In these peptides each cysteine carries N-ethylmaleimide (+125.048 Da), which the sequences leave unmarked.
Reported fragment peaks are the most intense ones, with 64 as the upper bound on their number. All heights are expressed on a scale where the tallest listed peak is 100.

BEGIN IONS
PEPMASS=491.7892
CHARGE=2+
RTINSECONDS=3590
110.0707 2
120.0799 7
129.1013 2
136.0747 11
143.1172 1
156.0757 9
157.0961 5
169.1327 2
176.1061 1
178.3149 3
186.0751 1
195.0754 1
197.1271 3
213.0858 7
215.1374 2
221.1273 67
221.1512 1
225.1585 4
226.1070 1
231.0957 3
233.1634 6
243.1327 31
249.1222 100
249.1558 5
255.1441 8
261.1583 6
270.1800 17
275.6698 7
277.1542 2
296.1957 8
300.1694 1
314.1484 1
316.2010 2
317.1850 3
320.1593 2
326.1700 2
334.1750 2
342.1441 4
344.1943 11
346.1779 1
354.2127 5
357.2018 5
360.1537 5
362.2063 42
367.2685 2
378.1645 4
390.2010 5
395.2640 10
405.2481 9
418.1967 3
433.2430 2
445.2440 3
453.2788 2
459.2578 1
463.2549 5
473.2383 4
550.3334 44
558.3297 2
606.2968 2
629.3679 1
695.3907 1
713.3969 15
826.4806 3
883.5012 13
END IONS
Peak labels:
- y1 +H, 156.0757
- y2 +V, 255.1441
- y3 +V, 354.2127
- y4 +V, 453.2788
- y5 +P, 550.3334
- y5++, 275.6698
- y6 +Y, 713.3969
- y6++, 357.2018
- y7 +L, 826.4806
- y8 +G, 883.5012
- b2 +VG, 157.0961
- b3 +L, 270.1800
- b4 +Y, 433.2430
- b6 +PV, 629.3679
- a2, 129.1013
- a4, 405.2481
- int. PVV, 296.1957
- int. GLY, 334.1750
- int. PVVV, 395.2640
- int. YPVV, 459.2578
- immonium H, 110.0707
- immonium Y, 136.0747
Ranking:
#1 VGLYPVVVH (confidence 0.99)
PTMs: none; Bond coverage: 8 of 8; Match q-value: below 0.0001; Observed mass: 981.564 Da

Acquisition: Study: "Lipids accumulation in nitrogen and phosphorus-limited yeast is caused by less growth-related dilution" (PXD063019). The study covers Yarrowia lipolytica and Rhodotorula toruloides. Conditions of this sample: strain: IFO0880; material: cells; method: label-free data-dependent acquisition, Orbitrap Fusion Lumos. Proteins were subjected to digestion with trypsin. Fragmented using HCD.